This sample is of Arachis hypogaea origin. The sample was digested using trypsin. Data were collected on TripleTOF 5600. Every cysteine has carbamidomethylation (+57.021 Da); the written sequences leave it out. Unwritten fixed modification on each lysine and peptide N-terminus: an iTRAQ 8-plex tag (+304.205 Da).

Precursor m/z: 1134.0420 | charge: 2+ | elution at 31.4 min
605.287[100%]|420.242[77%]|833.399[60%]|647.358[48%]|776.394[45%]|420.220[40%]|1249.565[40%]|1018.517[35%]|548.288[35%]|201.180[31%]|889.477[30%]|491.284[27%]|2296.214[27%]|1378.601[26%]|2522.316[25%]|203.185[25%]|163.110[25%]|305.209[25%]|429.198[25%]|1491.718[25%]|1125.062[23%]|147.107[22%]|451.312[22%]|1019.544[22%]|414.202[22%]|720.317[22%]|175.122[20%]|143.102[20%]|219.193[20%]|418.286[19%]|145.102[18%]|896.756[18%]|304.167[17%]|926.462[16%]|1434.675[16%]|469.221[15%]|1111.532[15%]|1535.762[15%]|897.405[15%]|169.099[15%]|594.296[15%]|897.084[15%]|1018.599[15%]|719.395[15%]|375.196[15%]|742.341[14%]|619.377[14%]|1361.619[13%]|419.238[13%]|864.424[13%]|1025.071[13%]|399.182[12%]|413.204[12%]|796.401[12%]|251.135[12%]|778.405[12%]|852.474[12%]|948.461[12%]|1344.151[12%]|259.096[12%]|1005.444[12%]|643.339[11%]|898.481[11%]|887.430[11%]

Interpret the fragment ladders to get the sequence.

The precursor's neutral mass is 2266.069 Da, given m/z 1134.0420 and charge 2+.

y series, reading in from the C-terminus, initial value water plus a proton (19.018):
y1 175.122: +156.104 = R
y2 304.167: +129.045 = E
y3 375.196: +71.029 = A
y5 605.287: +230.091 = perhaps E + T, or M + V (order unknown)
y6 720.317: +115.030 = possibly D
y7 833.399: +113.082 = L/I
y9 1005.444: +172.045 = perhaps D + G (order unknown)
y11 1249.565: +244.121 = perhaps F + P, or L/I + M (order unknown)
y12 1378.601: +129.036 = E
From the last y ion to the whole peptide (MH+): 888.48 = an unassigned stretch

b series, N-terminal end first, starting from the mass of a proton (1.007):
b1 420.242: +419.235 = D with the terminal +304.21
b2 491.284: +71.042 = A
b3 548.288: +57.004 = G
b4 647.358: +99.070 = V
b5 776.394: +129.036 = E
b6 889.477: +113.083 = L/I
b7 1018.517: +129.040 = E

Together the steps give DAGVELE<gap 244.121><gap 172.045>L<gap 115.030><gap 230.091>AER, with each open stretch written as its mass. I and L are not distinguished.

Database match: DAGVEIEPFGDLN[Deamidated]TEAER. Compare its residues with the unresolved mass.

PF weighs 244.121, for the gap of 244.121.
GD weighs 172.048, for the gap of 172.045.
N[Deamidated] weighs 115.027, for the gap of 115.030.
TE weighs 230.090, for the gap of 230.091.
Whole peptide: calculated 2266.091 Da, measured 2266.069.

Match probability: 0.99
Explained peaks:
y1 175.122
y2 304.167
cleaved tag 305.209
y3 375.196
b1 420.242
b2 491.284
b3 548.288
y5 605.287
b4 647.358
y6 720.317
b5 776.394
y7 833.399
b6 889.477
y9 1005.444
b7 1018.517
prec-18^2 1125.062
y11 1249.565
y12 1378.601
y13 1491.718